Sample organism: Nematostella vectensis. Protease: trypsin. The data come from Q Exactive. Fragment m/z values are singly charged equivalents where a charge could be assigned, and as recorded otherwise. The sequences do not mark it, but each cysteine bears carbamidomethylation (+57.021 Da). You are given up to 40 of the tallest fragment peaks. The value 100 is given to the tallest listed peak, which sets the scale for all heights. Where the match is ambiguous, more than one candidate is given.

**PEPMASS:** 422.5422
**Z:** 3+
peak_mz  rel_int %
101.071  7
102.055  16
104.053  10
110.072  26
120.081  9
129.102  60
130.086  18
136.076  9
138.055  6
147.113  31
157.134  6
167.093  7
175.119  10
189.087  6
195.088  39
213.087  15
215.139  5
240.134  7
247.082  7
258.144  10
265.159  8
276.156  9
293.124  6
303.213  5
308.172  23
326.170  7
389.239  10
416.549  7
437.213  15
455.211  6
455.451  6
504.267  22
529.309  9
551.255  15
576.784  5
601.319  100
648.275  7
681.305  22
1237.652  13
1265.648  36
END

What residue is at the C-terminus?
That is lysine (K).

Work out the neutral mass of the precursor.
1264.605 Da, the result of (m/z minus 1.00728) times 3.

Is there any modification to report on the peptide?
No reportable modification.

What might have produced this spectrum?
GHLENNPDLEK (prob. 99%)

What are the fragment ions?
147.113: y1; 276.156: y2; 389.239: y3; 504.267: y4; 601.319: y5; 195.088: b2; 308.172: b3; 437.213: b4; 551.255: b5; 129.102: y1-H2O; 130.086: y1-NH3; 258.144: y2-H2O; 648.275: b6-NH3; 167.093: a2; 213.087: int. PD; 326.170: int. PDL; 455.211: int. PDLE; 102.055: E immonium; 110.072: H immonium

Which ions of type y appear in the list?
y1, y2, y3, y4 and y5.

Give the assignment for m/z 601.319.
The peak at m/z 601.319 belongs to y5, i.e. the last 5 residues (PDLEK), charge 1+.

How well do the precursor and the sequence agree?
The calculated m/z comes out at 422.5422, for an error of 0.0 ppm.